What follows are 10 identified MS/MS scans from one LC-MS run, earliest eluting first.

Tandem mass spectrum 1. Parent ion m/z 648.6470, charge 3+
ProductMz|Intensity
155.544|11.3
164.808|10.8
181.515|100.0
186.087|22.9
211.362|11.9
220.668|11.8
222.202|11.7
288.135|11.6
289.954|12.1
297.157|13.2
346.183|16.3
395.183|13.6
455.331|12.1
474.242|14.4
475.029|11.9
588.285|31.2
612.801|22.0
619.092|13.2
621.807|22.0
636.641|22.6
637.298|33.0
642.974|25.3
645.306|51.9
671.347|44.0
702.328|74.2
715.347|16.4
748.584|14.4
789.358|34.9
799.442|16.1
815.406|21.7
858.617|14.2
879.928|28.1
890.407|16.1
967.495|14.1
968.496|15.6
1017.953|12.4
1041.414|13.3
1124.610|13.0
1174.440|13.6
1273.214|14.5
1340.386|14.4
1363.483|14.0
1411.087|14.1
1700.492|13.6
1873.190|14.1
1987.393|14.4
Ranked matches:
1. ANESLRPGAASTSGGGGGAGGGR | very strong
Error: -0.7 ppm; Intensity explained: 55%; Backbone bonds with an ion: 12 of 22
Peak identities: 346.18 [y4]; 474.24 [y6]; 588.29 [y8]; 645.31 [y9]; 702.33 [y10]; 789.36 [y11]; 395.18 [y11++]; 890.41 [y12]; 637.30 [y17++]; 715.35 [y18++]; 815.41 [y20++]; 879.93 [y21++]; 186.09 [b2]; 671.35 [b6]; 967.50 [b10]; 621.81 [b13++]; 612.80 [b13-H2O++]; 642.97 [p-NH3+++]; 297.16 [int(PGAA)]; 968.50 [b10 13C]

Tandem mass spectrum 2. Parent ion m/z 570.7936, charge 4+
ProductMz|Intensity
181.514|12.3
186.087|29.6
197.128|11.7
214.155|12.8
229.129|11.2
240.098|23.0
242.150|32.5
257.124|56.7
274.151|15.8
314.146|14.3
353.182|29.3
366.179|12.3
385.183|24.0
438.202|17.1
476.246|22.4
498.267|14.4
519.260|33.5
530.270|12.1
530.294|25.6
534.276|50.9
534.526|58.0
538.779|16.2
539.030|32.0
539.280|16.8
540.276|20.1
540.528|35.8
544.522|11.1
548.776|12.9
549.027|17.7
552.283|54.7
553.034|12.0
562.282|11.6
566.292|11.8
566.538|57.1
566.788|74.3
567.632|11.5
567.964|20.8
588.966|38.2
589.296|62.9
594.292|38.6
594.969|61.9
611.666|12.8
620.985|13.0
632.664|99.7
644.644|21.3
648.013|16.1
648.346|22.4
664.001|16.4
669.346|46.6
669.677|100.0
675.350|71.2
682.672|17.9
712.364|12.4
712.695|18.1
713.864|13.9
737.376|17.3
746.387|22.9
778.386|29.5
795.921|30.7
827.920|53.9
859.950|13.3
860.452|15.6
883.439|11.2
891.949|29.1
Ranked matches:
1. AGQQLQVENRPITNHGVSGM[Oxidation]K | very strong
Error: +0.5 ppm; Intensity explained: 60%; Backbone bonds with an ion: 12 of 20
Peak identities: 438.20 [y4]; 594.29 [y6]; 366.18 [y7++]; 530.27 [y10++]; 713.86 [y13++]; 476.25 [y13+++]; 778.39 [y14++]; 519.26 [y14+++]; 827.92 [y15++]; 552.28 [y15+++]; 891.95 [y16++]; 594.97 [y16+++]; 632.66 [y17+++]; 675.35 [y18+++]; 538.78 [y19++++]; 553.03 [y20++++]; 257.12 [b3]; 385.18 [b4]; 498.27 [b5]; 530.29 [y6-CH4SO]; 746.39 [y14-CH4SO++]; 795.92 [y15-CH4SO++]; 859.95 [y16-CH4SO++]; 883.44 [y16-NH3++]; 240.10 [b3-NH3]; 229.13 [a3]; 566.29 [p-H2O++++]; 566.54 [p-NH3++++]; 186.09 [int(GQ)]; 214.16 [int(QL-CO)]; 242.15 [int(QL)]; 314.15 [int(GQQ)]; 539.03 [y19++++ 13C]; 539.28 [y19++++ 13C2]; 566.79 [p-NH3++++ 13C]; 860.45 [y16-CH4SO++ 13C]

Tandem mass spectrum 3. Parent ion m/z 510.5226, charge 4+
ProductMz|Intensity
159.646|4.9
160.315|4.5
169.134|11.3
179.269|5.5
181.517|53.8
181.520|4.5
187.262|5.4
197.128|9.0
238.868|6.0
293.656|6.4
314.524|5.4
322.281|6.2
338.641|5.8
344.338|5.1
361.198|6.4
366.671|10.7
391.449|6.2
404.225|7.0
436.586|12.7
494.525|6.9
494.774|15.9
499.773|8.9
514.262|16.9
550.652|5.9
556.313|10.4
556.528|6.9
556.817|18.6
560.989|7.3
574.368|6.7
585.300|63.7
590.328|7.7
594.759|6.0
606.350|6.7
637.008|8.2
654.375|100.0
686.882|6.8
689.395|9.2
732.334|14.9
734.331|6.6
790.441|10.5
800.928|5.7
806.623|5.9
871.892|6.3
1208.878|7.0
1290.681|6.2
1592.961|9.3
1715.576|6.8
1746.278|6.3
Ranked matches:
1. KGDGVGAM[Oxidation]PVLAHTDTLGRK | strong
Error: -0.8 ppm; Intensity explained: 54%; Backbone bonds with an ion: 8 of 19
Peak identities: 574.37 [y5]; 689.40 [y6]; 790.44 [y7]; 499.77 [y9++]; 556.31 [y10++]; 654.38 [y12++]; 436.59 [y12+++]; 514.26 [b6]; 585.30 [b7]; 732.33 [b8]; 366.67 [b8++]; 494.53 [p-CH4SO++++]; 169.13 [int(PV-CO)]; 197.13 [int(PV)]; 494.77 [p-CH4SO++++ 13C]

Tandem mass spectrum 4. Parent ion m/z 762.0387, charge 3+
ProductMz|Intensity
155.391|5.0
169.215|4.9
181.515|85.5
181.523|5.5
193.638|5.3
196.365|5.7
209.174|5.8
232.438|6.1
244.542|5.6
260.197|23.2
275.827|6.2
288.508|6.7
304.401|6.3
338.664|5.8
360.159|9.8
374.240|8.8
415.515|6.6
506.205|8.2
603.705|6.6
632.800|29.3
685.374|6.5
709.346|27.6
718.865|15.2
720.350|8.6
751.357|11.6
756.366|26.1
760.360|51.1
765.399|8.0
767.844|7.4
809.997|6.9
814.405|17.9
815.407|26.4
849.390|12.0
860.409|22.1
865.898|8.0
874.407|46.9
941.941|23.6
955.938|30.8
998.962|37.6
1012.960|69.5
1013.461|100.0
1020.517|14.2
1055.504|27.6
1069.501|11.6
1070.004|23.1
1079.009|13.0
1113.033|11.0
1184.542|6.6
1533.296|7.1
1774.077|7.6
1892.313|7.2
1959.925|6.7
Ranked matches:
1. RGMVFEEMQRPGTPMYNIK | strong
Error: -0.9 ppm; Intensity explained: 55%; Backbone bonds with an ion: 8 of 18
Peak identities: 260.20 [y2]; 374.24 [y3]; 765.40 [y6]; 1020.52 [y9]; 720.35 [b6]; 849.39 [b7]; 632.80 [b10++]; 760.36 [b13++]; 874.41 [b15++]; 955.94 [b16++]; 1012.96 [b17++]; 1069.50 [b18++]; 1055.50 [y18-H2O++]; 751.36 [b13-H2O++]; 865.90 [b15-NH3++]; 756.37 [p-NH3+++]; 506.21 [int(PMYN)]; 1013.46 [b17++ 13C]; 1070.00 [b18++ 13C]

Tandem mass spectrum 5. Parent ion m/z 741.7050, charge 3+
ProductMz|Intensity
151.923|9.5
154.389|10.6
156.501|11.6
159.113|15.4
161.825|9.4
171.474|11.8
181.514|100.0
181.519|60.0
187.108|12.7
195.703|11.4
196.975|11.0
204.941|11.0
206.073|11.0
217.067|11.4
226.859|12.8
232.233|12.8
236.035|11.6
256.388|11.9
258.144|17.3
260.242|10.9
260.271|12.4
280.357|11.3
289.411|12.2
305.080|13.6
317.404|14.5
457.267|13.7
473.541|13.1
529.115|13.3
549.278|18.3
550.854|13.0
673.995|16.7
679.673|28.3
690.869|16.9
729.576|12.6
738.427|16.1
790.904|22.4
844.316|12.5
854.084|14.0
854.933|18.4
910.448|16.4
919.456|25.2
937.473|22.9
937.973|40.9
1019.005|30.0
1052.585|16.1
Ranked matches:
1. SVAQEQAEAEQQSVIEALHR | strong
Error: +0.2 ppm; Intensity explained: 29%; Backbone bonds with an ion: 8 of 19
Peak identities: 738.43 [y6]; 1052.59 [y9]; 690.87 [y12++]; 790.90 [y14++]; 854.93 [y15++]; 919.46 [y16++]; 1019.01 [y18++]; 679.67 [y18+++]; 187.11 [b2]; 258.14 [b3]; 910.45 [y16-H2O++]; 159.11 [a2]

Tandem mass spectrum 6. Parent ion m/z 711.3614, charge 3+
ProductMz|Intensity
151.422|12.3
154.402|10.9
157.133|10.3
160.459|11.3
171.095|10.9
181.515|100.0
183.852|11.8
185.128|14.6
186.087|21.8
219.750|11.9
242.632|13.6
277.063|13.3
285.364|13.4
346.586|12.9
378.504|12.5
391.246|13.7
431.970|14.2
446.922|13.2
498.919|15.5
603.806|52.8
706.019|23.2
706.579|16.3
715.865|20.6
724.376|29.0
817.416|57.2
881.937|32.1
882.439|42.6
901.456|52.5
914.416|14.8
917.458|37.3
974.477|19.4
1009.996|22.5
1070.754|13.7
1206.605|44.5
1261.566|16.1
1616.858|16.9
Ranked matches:
1. IANAEWQLPAHPVIGEAC[Carbamidomethyl]R | strong
Error: -0.4 ppm; Intensity explained: 54%; Backbone bonds with an ion: 8 of 18
Peak identities: 901.46 [y8]; 1206.61 [y11]; 603.81 [y11++]; 724.38 [y13++]; 817.42 [y14++]; 881.94 [y15++]; 917.46 [y16++]; 974.48 [y17++]; 1010.00 [y18++]; 185.13 [b2]; 715.87 [y13-NH3++]; 157.13 [a2]; 186.09 [int(AN)]; 882.44 [y15++ 13C]

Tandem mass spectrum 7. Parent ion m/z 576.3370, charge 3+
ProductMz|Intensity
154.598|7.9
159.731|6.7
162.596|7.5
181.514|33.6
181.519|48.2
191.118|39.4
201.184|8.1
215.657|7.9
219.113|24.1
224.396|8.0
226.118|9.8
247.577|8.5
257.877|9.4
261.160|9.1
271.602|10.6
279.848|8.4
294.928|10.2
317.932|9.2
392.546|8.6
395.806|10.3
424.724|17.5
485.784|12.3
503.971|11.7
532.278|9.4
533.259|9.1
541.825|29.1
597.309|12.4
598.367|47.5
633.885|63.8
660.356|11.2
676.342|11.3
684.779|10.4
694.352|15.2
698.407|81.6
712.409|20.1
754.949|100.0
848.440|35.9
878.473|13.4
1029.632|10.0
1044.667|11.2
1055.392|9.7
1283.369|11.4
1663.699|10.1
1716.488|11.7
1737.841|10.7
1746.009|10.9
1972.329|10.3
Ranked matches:
1. AFLEAILTRPALQQR | strong
Error: +0.1 ppm; Intensity explained: 47%; Backbone bonds with an ion: 6 of 14
Peak identities: 712.41 [y6]; 541.83 [y9++]; 598.37 [y10++]; 633.89 [y11++]; 698.41 [y12++]; 754.95 [y13++]; 219.11 [b2]; 532.28 [b5]; 191.12 [a2]; 261.16 [int(FL)]

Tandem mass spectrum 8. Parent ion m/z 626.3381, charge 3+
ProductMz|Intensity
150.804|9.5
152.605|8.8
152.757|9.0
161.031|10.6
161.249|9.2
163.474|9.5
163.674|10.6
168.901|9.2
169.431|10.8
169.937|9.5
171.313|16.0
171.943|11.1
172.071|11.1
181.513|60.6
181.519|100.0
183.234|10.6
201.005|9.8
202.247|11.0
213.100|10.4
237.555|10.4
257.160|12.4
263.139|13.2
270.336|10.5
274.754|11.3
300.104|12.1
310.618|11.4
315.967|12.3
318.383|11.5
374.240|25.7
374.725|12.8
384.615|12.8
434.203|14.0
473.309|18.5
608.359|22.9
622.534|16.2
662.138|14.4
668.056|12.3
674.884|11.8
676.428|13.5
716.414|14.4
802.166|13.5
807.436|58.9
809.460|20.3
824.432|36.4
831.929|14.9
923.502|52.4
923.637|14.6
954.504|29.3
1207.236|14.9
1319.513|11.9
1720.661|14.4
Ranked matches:
1. ILHLMTDVFGNYVVQK | strong
Error: +0.4 ppm; Intensity explained: 30%; Backbone bonds with an ion: 6 of 15
Peak identities: 374.24 [y3]; 473.31 [y4]; 807.44 [y7]; 954.50 [y8]; 608.36 [b5]; 824.43 [b7]; 923.50 [b8]; 257.16 [y2-H2O]; 434.20 [int(GNYV)]

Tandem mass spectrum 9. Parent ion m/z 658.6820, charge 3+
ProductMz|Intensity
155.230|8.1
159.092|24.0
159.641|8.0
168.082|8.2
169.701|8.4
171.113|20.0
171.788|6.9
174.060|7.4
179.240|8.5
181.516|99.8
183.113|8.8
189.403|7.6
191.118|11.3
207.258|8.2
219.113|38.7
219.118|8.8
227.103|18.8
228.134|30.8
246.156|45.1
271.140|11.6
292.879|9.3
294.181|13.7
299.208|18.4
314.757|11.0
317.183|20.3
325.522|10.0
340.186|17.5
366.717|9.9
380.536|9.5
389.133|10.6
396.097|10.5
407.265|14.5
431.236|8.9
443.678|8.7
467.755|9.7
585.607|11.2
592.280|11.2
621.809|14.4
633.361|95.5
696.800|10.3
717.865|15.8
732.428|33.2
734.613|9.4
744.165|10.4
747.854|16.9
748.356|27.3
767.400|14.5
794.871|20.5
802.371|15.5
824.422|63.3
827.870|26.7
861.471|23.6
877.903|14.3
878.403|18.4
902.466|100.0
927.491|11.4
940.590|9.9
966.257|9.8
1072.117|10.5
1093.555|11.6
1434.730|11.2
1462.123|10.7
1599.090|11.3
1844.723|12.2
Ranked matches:
1. GLGVNVKDGSWEVPELFK | very strong
Error: -0.8 ppm; Intensity explained: 47%; Backbone bonds with an ion: 11 of 17
Peak identities: 294.18 [y2]; 407.27 [y3]; 633.36 [y5]; 317.18 [y5++]; 732.43 [y6]; 366.72 [y6++]; 861.47 [y7]; 431.24 [y7++]; 1434.73 [y12]; 717.87 [y12++]; 767.40 [y13++]; 824.42 [y14++]; 902.47 [y16++]; 171.11 [b2]; 228.13 [b3]; 927.49 [b10]; 621.81 [b12++]; 227.10 [int(PE)]; 271.14 [int(GVN)]; 340.19 [int(PEL)]; 159.09 [immonium W]

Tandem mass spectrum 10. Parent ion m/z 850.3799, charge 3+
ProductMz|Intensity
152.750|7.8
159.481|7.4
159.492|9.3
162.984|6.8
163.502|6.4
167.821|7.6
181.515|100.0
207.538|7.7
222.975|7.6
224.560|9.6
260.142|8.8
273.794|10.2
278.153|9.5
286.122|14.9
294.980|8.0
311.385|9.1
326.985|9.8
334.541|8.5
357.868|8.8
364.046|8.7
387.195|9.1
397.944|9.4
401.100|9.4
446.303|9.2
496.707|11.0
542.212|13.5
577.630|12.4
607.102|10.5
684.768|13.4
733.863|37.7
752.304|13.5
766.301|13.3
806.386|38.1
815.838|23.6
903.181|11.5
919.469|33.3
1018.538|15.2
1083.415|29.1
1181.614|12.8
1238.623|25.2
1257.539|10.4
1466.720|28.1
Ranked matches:
1. SGHPGMPMGC[Carbamidomethyl]APMGYVLWNEVMK | strong
Error: -0.6 ppm; Intensity explained: 46%; Backbone bonds with an ion: 7 of 22
Peak identities: 278.15 [y2]; 806.39 [y6]; 919.47 [y7]; 1018.54 [y8]; 1238.62 [y10]; 1466.72 [y12]; 733.86 [y12++]; 1083.42 [b11]; 542.21 [b11++]; 684.77 [b14++]; 766.30 [b15++]; 815.84 [b16++]; 260.14 [y2-H2O]; 286.12 [int(PGM)]

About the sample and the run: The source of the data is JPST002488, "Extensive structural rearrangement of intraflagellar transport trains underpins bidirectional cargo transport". The sample under study is from Chlamydomonas reinhardtii. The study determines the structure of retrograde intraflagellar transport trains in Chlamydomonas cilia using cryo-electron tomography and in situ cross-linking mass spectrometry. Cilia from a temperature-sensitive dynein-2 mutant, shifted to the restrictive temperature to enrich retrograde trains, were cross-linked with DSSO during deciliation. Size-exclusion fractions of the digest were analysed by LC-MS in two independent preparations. Sample conditions: strain: CC-4422 (dhc1b-3, mt+); genotype: dhc1b-3 temperature-sensitive dynein-2 heavy chain mutant; material: cilia; treatment: 34 °C for 10 hours, in situ DSSO cross-linking; medium: Tris-acetate-phosphate (TAP); extract: DSSO cross-linked peptides, size exclusion chromatography fraction; fraction: SEC C4. Peptides were generated by digestion with trypsin. What were the spectra measured on? Orbitrap Eclipse.